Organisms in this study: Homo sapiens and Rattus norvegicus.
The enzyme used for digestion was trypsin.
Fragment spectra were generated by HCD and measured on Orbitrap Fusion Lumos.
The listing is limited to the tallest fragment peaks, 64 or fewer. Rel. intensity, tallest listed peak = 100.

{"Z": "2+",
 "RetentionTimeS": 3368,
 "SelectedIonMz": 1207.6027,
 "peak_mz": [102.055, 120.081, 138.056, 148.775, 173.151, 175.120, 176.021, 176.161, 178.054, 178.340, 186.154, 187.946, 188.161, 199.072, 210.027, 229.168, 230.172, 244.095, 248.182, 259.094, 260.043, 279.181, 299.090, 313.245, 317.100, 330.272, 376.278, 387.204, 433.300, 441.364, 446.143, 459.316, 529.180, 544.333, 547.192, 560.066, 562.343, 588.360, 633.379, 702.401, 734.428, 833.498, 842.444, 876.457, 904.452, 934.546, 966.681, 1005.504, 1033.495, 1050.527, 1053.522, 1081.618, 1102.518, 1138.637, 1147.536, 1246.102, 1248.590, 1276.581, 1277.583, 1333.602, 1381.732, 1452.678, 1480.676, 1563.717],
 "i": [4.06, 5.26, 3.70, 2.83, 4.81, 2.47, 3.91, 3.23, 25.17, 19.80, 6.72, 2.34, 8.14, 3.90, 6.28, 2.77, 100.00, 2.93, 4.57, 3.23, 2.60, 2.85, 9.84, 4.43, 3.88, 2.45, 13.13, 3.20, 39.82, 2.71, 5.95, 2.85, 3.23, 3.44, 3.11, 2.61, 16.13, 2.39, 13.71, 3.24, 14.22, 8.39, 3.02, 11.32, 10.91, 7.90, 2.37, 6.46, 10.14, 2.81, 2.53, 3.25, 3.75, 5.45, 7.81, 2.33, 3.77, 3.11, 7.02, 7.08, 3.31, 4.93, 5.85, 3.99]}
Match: (tmt)-SEETK(succ)ENEGFTVTAEGK(tmt) (90%)
Molecular formula: C97[13C]8H166N22[15N]2O40; Mass error: +0.3 ppm; Share of listed intensity explained: 63%; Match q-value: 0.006; Source protein: Complement C3 (C3, P01024); Residues: 1321-1337; Species: Homo sapiens; Precursor neutral mass: 2413.191 Da; Order not fixed by the main ion series: S1-K5
What each peak is: {"102.055": "E immonium", "120.081": "F immonium", "230.172": "cleaved tag", "376.278": "y1", "433.300": "y2", "544.333": "y3-H2O", "562.343": "y3", "633.379": "y4", "734.428": "y5", "833.498": "y6", "876.457": "a5", "904.452": "b5", "934.546": "y7", "1005.504": "a6", "1033.495": "b6", "1081.618": "y8", "1138.637": "y9", "1147.536": "b7", "1248.590": "a8", "1276.581": "b8", "1333.602": "b9", "1381.732": "y11", "1452.678": "a10", "1480.676": "b10", "1563.717": "b11-H2O"}